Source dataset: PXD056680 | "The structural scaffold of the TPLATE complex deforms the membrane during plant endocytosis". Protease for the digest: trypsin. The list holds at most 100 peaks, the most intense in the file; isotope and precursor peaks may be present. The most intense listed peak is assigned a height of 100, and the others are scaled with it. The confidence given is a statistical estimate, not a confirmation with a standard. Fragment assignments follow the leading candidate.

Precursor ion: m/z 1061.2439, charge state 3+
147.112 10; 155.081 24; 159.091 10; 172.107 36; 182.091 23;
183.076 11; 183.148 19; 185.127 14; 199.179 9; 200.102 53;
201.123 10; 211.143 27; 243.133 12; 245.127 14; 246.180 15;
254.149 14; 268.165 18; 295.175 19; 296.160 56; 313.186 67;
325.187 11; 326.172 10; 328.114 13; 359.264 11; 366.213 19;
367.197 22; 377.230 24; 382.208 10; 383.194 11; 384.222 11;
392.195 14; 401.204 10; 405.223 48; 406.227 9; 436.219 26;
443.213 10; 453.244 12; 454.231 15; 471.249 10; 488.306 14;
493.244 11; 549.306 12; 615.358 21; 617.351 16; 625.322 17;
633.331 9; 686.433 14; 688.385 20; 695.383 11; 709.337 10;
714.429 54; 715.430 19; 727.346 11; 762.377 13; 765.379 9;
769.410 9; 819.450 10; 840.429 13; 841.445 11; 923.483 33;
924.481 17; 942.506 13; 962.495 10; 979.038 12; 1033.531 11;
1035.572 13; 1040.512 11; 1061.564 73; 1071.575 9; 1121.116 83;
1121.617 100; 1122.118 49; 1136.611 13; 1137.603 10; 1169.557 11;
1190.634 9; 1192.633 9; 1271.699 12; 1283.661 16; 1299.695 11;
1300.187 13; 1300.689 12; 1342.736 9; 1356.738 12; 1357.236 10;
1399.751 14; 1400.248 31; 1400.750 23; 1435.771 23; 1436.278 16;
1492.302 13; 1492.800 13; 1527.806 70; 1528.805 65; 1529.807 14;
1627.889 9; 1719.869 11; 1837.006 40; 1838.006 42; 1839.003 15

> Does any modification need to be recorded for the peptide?
No, none.

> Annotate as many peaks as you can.
y1 +K = 147.112; y2 +V = 246.180; y3 +I = 359.264; y4 +E = 488.306; y5 +E = 617.351; y6 +A = 688.385; y9 +SFI = 1035.572; y10 +T = 1136.611; y13 +PFF = 1527.806; y16 +PLV = 1837.006; y20^2 = 1121.116; y23^2 +EID = 1299.695; y25^2 +SL = 1399.751; b2 +QA = 200.102; b3 +L = 313.186; b4 +A = 384.222; b2-H2O = 182.091; b2-NH3 = 183.076; b3-H2O = 295.175; b3-NH3 = 296.160; b4-H2O = 366.213; b4-NH3 = 367.197; b5-H2O = 453.244; b5-NH3 = 454.231; b9-H2O = 923.483; b12-H2O = 1190.634; b16-NH3^2 = 819.450; a2 = 172.107; internal-PG = 155.081; internal-PL-CO = 183.148; internal-AL = 185.127; internal-SL = 201.123; internal-PL = 211.143; internal-LE = 243.133; internal-PF = 245.127; internal-PGL = 268.165; internal-IDP = 326.172; internal-IDPG = 383.194; internal-PFF = 392.195; internal-ASLE = 401.204; internal-PGLH = 405.223; internal-IAEE = 443.213; internal-PFFT = 493.244; internal-PGLHPL = 615.358; internal-PFFTSF = 727.346; internal-PGLH isotope = 406.227; b9-H2O isotope = 924.481; y20^2 isotope = 1121.617; y20^2 2nd isotope = 1122.118; y23^2 isotope = 1300.187; y23^2 2nd isotope = 1300.689; y25^2 isotope = 1400.248; y25^2 2nd isotope = 1400.750; y13 isotope = 1528.805; y13 2nd isotope = 1529.807; y16 isotope = 1838.006; y16 2nd isotope = 1839.003

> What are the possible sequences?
{"QALASLEIDPGLHPLVPFFTSFIAEEIVK": 0.99}

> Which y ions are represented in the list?
y1, y2, y3, y4, y5, y6, y9, y10, y13, y16, y20, y23 and y25.

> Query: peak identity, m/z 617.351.
For m/z 617.351, the assignment is y5: the last 5 residues (EEIVK), charge 1+.

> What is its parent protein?
Transcription initiation factor TFIID subunit 6b (TAF6B, F4HVA6), residues 206 to 234 (other genes whose proteins hold it: 2).

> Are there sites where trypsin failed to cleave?
No, none.